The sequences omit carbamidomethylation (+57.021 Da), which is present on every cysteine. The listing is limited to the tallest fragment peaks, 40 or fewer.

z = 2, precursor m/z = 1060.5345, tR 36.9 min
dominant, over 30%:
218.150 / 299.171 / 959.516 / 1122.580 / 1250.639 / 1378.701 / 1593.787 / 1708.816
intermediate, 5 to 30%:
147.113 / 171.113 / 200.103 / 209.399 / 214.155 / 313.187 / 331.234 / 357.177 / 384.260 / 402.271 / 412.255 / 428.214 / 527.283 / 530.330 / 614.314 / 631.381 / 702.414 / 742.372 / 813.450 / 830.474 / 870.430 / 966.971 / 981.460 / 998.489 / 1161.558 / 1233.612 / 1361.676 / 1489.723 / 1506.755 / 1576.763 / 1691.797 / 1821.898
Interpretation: VAQIDSQQQYEQATQAIAK
Confidence in the match: high, 99%
PTMs: none | Molecular formula: C90H146N26O33 | Theoretical neutral mass: 2119.0546 Da | Precursor error: -0.1 ppm | Backbone bonds with an ion: 17 of 18 | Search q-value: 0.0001 | Source protein: L-glutamate gamma-semialdehyde dehydrogenase (putA, P74275) | Position in protein: 2-20
Assigned peaks:
147.113  y1
171.113  b2
200.103  int AQ
218.150  y2
299.171  b3
313.187  int AQI
331.234  y3
357.177  int QID
384.260  y4-H2O
402.271  y4
412.255  b4
428.214  int AQID
527.283  b5
530.330  y5
614.314  b6
631.381  y6
702.414  y7
742.372  b7
813.450  y8-NH3
830.474  y8
870.430  b8
959.516  y9
966.971  y17-NH3 2+
981.460  b9-NH3
998.489  b9
1122.580  y10
1161.558  b10
1233.612  y11-NH3
1250.639  y11
1361.676  y12-NH3
1378.701  y12
1489.723  y13-NH3
1506.755  y13
1576.763  y14-NH3
1593.787  y14
1691.797  y15-NH3
1708.816  y15
1821.898  y16

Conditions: The sample derives from Synechocystis sp. PCC 6803 substr. GT-I. Experimental condition: strain: PCC 6803 substrain GT-I; material: cells; medium: BG-11; setting: turbidostat photobioreactor, artificial day-night light regime, 7% CO2. Proteins were proteolysed with trypsin. Instrument: Q Exactive HF (fragmentation by HCD).